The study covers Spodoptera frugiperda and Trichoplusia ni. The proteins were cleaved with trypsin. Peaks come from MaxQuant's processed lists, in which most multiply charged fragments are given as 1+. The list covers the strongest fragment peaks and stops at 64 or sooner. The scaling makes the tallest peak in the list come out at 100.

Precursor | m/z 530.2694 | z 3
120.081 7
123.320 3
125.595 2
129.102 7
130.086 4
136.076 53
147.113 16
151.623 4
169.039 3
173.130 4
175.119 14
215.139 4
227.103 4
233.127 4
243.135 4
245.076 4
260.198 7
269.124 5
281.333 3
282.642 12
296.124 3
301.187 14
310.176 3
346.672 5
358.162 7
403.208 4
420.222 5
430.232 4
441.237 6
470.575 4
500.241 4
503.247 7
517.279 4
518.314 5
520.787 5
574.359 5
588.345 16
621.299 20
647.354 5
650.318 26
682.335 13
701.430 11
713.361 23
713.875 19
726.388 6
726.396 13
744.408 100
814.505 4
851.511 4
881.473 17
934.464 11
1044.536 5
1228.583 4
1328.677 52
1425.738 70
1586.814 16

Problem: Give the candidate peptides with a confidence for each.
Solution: YPGNLYHPELMVR (confidence 0.99)

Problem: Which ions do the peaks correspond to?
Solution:
  175.12 y1+
  518.31 y4+
  647.35 y5+
  744.41 y6+
  881.47 y7+
  441.24 y7++
  1044.54 y8+
  1328.68 y11+
  1425.74 y12+
  713.36 y12++
  726.40 y6-H2O+
  233.13 a2+
  215.14 internal EL-CO
  227.10 internal PE
  243.14 internal EL
  269.12 internal PGN
  682.34 internal PGNLYH
  136.08 Imm-Y

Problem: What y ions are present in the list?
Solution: y1, y4, y5, y6, y7, y8, y11 and y12.

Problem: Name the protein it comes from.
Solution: Uncharacterized protein LOC113500764 (LOC113500764, A0A7E5WAI3, Trichoplusia ni), residues 764 to 776.

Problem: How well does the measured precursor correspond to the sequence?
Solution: Using the theoretical m/z of 530.2695, one obtains an error of -0.3 ppm.

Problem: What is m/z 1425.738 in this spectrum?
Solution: That's y12+ at m/z 1425.738, in other words the last 12 residues (PGNLYHPELMVR), charge 1+.